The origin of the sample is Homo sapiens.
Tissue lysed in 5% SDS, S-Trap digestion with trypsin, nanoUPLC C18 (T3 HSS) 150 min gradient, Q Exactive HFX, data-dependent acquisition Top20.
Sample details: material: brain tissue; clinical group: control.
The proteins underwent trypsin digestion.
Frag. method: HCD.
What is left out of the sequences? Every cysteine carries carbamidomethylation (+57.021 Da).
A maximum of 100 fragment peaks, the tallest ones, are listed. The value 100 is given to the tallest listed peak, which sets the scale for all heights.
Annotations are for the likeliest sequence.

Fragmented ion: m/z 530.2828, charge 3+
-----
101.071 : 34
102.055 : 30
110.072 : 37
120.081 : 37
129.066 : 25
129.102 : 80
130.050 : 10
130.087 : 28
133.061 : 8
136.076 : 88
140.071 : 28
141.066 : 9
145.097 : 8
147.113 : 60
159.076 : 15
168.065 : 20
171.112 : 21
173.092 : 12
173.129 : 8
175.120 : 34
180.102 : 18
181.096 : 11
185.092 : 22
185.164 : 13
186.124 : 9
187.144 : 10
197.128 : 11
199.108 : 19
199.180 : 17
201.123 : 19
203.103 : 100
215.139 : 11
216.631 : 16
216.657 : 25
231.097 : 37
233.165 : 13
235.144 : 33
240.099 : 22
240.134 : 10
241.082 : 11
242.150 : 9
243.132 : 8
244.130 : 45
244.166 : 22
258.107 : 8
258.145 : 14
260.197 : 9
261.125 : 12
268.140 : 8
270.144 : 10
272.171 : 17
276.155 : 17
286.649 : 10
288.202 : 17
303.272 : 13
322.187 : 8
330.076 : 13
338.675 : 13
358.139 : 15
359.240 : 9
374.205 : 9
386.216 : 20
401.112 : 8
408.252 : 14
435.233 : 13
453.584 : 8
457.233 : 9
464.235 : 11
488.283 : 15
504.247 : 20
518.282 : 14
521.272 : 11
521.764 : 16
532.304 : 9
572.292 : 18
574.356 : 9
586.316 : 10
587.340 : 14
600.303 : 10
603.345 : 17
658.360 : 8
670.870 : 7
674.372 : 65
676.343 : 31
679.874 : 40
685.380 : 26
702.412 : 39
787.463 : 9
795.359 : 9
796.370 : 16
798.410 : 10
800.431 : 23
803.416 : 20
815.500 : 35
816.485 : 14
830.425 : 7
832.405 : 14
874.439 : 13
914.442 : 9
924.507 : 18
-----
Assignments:
y1 147.113
y2 276.155
y4 464.235
y6 674.372
y7 787.463
y8 924.507
y12 2+ 679.874
y12 3+ 453.584
b2 231.097
y1-H2O 129.102
y1-NH3 130.087
y2-H2O 258.145
y3-H2O 2+ 180.102
y12-H2O 2+ 670.870
a2 203.103
int(PTVH) 435.233
int(PTVHH) 572.292
int(PTVHHL) 685.380
E immonium 102.055
H immonium 110.072
Leading candidate: TEPTVHHLPLSTEK
Posterior probability: 99%
Competing matches: n/a
Chemical formula: C70H113N19O23
Monoisotopic mass: 1587.8257 Da
Error: +0.6 ppm
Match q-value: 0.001
Protein: Band 4.1-like protein 3 (EPB41L3, Q9Y2J2)
Residues: 837-850
Species: Homo sapiens
Neutral mass: 1587.827 Da
Cleavage: one end was not made by the enzyme